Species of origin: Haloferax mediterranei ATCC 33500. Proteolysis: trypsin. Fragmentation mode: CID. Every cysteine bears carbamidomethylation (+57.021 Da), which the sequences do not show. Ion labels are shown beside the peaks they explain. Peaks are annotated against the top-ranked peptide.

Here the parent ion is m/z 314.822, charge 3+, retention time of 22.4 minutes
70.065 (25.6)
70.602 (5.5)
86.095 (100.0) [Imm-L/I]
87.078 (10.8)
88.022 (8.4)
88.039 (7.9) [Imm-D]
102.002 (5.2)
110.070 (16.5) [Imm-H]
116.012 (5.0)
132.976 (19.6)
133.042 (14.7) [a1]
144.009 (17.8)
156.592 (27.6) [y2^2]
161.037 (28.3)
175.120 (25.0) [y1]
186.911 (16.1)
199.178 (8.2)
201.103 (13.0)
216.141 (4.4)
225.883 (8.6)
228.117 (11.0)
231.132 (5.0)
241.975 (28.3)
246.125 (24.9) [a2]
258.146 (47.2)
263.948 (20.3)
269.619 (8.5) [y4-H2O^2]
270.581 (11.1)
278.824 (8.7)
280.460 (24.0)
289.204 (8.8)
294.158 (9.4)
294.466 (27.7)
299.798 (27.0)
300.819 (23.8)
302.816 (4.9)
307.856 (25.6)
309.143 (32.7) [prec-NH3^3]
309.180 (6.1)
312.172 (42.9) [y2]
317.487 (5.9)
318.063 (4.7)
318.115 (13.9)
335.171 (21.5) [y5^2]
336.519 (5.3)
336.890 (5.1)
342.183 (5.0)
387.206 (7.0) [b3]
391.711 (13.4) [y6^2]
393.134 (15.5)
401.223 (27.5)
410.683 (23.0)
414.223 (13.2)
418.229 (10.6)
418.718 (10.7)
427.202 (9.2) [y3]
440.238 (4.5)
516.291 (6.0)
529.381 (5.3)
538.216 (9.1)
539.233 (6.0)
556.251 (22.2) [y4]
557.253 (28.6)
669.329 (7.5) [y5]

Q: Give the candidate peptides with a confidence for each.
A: CLLEDHR (prob. 0.99)

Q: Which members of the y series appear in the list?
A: y1, y2, y3, y4, y5 and y6.

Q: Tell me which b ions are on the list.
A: b3.